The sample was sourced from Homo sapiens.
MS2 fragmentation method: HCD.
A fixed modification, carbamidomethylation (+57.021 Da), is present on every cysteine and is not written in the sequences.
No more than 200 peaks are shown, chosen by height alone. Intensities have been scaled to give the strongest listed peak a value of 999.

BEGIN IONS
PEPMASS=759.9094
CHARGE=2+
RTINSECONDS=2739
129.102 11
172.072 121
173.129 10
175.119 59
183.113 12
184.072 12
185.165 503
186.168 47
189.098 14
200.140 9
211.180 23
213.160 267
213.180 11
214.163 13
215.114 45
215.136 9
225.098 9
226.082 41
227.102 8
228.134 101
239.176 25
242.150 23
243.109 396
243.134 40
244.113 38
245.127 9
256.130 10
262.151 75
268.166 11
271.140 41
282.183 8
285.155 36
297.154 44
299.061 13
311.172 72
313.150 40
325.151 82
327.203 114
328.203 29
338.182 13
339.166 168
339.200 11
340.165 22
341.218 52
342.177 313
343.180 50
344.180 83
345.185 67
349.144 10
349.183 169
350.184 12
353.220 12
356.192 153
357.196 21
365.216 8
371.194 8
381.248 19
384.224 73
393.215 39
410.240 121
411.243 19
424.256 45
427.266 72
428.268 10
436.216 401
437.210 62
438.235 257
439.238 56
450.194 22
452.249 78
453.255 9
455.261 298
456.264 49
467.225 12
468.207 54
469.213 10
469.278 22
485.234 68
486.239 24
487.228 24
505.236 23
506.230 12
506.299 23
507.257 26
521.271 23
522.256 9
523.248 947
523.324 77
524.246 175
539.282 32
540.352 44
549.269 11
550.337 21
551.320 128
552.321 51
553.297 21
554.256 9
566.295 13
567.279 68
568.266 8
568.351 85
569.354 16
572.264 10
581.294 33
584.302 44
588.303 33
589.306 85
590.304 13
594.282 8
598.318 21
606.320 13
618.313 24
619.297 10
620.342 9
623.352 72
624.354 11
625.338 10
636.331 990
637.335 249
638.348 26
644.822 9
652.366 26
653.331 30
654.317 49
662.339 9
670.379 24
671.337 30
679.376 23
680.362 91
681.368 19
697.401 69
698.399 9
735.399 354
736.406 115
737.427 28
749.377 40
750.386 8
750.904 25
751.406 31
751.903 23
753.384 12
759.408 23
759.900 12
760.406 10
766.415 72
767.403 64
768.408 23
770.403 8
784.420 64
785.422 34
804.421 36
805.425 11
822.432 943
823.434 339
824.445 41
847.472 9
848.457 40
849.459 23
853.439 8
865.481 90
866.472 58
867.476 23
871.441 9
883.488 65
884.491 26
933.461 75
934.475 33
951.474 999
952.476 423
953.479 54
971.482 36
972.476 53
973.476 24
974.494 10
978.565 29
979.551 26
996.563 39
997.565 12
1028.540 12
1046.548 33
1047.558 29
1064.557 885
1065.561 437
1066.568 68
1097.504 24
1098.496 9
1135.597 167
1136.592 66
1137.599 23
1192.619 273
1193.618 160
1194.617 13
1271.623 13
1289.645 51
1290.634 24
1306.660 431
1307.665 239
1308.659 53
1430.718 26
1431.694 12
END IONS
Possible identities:
1. VINGALESVLSSSSR (0.99)
Monoisotopic mass: 1517.8049 Da
Intensity explained: 77%
Bonds covered: 13 of 14
Measured neutral mass: 1517.804 Da
Explained peaks:
172.072  NG internal
175.119  y(1)
185.165  a(2)
186.168  a(2)+i
200.140  IN-CO internal
213.160  b(2)
214.163  b(2)+i
228.134  IN internal
242.150  GAL internal
243.109  NGA internal
243.134  LE internal
244.113  NGA internal+i
245.127  y(2)-NH3
262.151  y(2)
285.155  ING internal
327.203  b(3)
349.183  y(3)
350.184  y(3)+i
356.192  INGA internal
357.196  INGA internal+i
371.194  GALE internal
384.224  b(4)
427.266  a(5)
428.268  a(5)+i
436.216  y(4)
438.235  b(5)-NH3
439.238  b(5)-NH3+i
455.261  b(5)
456.264  b(5)+i
505.236  y(5)-H2O
523.248  y(5)
540.352  a(6)
550.337  b(6)-H2O
551.320  b(6)-NH3
552.321  b(6)-NH3+i
568.351  b(6)
569.354  b(6)+i
588.303  y(12)-NH3²⁺
636.331  y(6)
637.335  y(6)+i
679.376  b(7)-H2O
680.362  b(7)-NH3
681.368  b(7)-NH3+i
735.399  y(7)
736.406  y(7)+i
750.904  precursor-H2O²⁺
751.406  precursor-H2O²⁺+i
751.903  precursor-H2O²⁺+2i
766.415  b(8)-H2O
784.420  b(8)
785.422  b(8)+i
804.421  y(8)-H2O
805.425  y(8)-H2O+i
822.432  y(8)
823.434  y(8)+i
824.445  y(8)+2i
865.481  b(9)-H2O
883.488  b(9)
884.491  b(9)+i
933.461  y(9)-H2O
951.474  y(9)
952.476  y(9)+i
953.479  y(9)+2i
978.565  b(10)-H2O
979.551  b(10)-NH3
996.563  b(10)
997.565  b(10)+i
1046.548  y(10)-H2O
1047.558  y(10)-H2O+i
1064.557  y(10)
1065.561  y(10)+i
1066.568  y(10)+2i
1135.597  y(11)
1136.592  y(11)+i
1137.599  y(11)+2i
1192.619  y(12)
1193.618  y(12)+i
1194.617  y(12)+2i
1289.645  y(13)-NH3
1306.660  y(13)
1307.665  y(13)+i
1308.659  y(13)+2i